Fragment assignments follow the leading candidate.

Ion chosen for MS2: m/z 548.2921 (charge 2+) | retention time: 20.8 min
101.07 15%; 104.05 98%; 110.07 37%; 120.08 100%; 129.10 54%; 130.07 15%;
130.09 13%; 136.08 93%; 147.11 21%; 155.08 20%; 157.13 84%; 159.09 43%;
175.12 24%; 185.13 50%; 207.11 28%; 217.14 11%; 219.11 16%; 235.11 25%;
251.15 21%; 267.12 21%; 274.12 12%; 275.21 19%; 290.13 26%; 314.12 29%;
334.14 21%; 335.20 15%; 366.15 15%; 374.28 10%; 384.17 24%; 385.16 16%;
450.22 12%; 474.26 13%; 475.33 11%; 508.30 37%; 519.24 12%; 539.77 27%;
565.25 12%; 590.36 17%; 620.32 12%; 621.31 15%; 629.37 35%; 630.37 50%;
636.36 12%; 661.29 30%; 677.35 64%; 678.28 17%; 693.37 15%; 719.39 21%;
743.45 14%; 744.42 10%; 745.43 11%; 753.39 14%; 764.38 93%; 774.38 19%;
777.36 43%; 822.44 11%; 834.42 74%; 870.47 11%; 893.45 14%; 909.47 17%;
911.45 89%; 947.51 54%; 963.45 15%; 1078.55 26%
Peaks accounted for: 120.08 -> imm(F), 129.10 -> y1-H2O+, 130.09 -> y1-NH3+, 147.11 -> y1+, 157.13 -> a2+, 185.13 -> b2+, 335.20 -> y3+, 450.22 -> y4+, 539.77 -> prec-NH3++, 620.32 -> y6+, 677.35 -> y7+, 764.38 -> y8+, 893.45 -> y9-H2O+, 911.45 -> y9+
Candidate sequences: {"ALFSGGIDTSK": "99%"}
Modified residues: none
Formula: C48H78N12O17
Theoretical neutral mass: 1094.5608 Da
Error: +8.1 ppm
Explained intensity: 34%
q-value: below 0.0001
Source protein: Penicillin binding protein transpeptidase domain (DEACI_0086, A0A8S0WKL6)
Protein positions: 206-216
Protein's organism: Acididesulfobacillus acetoxydans
Residues the ladder does not order: A1-L2, G6-I7, T9-S10
Another precursor seems to contribute: QAMAYMLDEDTVKK/3 at m/z 548.27, with 275.21 -> y2+, 374.28 -> y3+, 475.33 -> y4+, 565.25 -> b5+, 590.36 -> y5+, 719.39 -> y6+, 834.42 -> y7+, 947.51 -> y8+, 1078.55 -> y9+

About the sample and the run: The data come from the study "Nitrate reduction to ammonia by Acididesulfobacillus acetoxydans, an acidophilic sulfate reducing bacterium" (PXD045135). The sample was prepared from Acididesulfobacillus acetoxydans. The peptides result from digestion with trypsin. Mass spectrometer: Orbitrap Exploris 480. Fragmentation method: HCD.